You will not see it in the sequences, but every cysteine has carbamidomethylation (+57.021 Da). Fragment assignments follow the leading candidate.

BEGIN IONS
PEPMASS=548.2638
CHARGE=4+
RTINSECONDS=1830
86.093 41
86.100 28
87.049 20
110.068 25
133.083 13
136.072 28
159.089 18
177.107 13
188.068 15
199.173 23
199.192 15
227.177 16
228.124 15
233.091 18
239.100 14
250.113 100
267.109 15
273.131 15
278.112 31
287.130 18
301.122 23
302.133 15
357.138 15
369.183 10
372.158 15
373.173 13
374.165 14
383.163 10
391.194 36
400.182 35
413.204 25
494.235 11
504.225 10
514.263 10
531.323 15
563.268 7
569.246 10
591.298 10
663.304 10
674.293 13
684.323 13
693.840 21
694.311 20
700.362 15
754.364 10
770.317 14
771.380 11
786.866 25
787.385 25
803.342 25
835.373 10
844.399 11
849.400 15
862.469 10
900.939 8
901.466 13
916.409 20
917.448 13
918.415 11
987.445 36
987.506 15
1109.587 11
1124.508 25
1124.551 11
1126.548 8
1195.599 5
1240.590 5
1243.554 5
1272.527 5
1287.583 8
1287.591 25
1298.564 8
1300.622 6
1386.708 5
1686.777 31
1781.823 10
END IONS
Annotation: y4 = 514.263, y5 +C = 674.293, y6 +E = 803.342, y7 +L = 916.409, y8 +A = 987.445, y8++ = 494.235, y9 +H = 1124.508, y10 +Y = 1287.583, y11++ +V = 693.840, y12++ +W = 786.866, y13 +N = 1686.777, b2 +NY = 278.112, b3 +L = 391.194, y13-NH3++ = 835.373, y14-H2O = 1781.823, b3-NH3 = 374.165, b6-NH3 = 787.385, W immonium = 159.089
Match: NYLLNWVYHALECTHEK
Reliability: 99%
Could also be: -
Monoisotopic mass: 2189.0364 Da
Precursor error: -4.7 ppm
Neutral mass: 2189.026 Da
Order not shown by the fragments: N1-Y2, T14-K17

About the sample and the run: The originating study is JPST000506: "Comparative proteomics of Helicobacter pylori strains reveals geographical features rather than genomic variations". Experimental condition: organism: Helicobacter pylori. Proteolysis: trypsin.